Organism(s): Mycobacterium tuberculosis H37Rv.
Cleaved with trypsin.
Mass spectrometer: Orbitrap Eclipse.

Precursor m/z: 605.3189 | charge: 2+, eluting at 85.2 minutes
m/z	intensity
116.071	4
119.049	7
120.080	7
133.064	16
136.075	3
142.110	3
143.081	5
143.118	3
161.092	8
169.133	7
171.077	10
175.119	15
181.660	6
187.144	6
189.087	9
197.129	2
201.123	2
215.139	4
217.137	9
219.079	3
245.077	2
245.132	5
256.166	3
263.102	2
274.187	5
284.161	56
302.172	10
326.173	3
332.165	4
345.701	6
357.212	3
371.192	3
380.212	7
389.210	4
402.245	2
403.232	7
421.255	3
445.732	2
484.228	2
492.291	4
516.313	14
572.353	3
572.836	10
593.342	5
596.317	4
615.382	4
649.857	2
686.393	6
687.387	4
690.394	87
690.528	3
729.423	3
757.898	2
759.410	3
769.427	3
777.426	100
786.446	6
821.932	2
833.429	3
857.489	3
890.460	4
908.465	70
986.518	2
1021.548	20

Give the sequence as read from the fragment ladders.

The neutral mass is 1208.623 Da for the 2+ precursor at m/z 605.3189.

The y ions, taken from the C-terminus, build up from water plus a proton (19.018):
y1 175.119: +156.101 = R
y2 274.187: +99.068 = V
y3 421.255: +147.068 = F
y4 492.291: +71.036 = A
y5 593.342: +101.051 = T
y6 690.394: +97.052 = P
y7 777.426: +87.032 = S
y8 908.465: +131.039 = M
y9 1021.548: +113.083 = L/I
The last y ion falls 188.08 short of MH+, which corresponds to a gap (could be S + T, in either order)

b series, N-terminal residue first, counted from a proton (1.007):
b2 189.087: +188.080 = a gap (could be G + M, or S + T, in either order)
b3 302.172: +113.085 = L/I

These steps get as far as {188.080}LMSPTAFVR, leaving the gaps open. Each L may be isoleucine.

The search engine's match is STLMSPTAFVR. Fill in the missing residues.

ST accounts for the 188.080 gap (calc. 188.080).
Calculated mass 1208.622 Da; observed 1208.623 Da.

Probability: 99%
Annotation:
120.08: Imm-F
161.09: a(2)
171.08: b(2)-H2O
175.12: y(1)
187.14: internal TL-CO
189.09: b(2)
197.13: internal TL-H2O
215.14: internal TL
217.14: internal LM-CO
219.08: internal MS
245.13: internal LM
274.19: y(2)
284.16: b(3)-H2O
302.17: b(3)
332.17: internal LMS
345.70: y(6)²⁺
380.21: y(7)-H2O²⁺
421.26: y(3)
445.73: y(8)-H2O²⁺
492.29: y(4)
593.34: y(5)
596.32: precursor-H2O²⁺
690.39: y(6)
759.41: y(7)-H2O
777.43: y(7)
890.46: y(8)-H2O
908.47: y(8)
1021.55: y(9)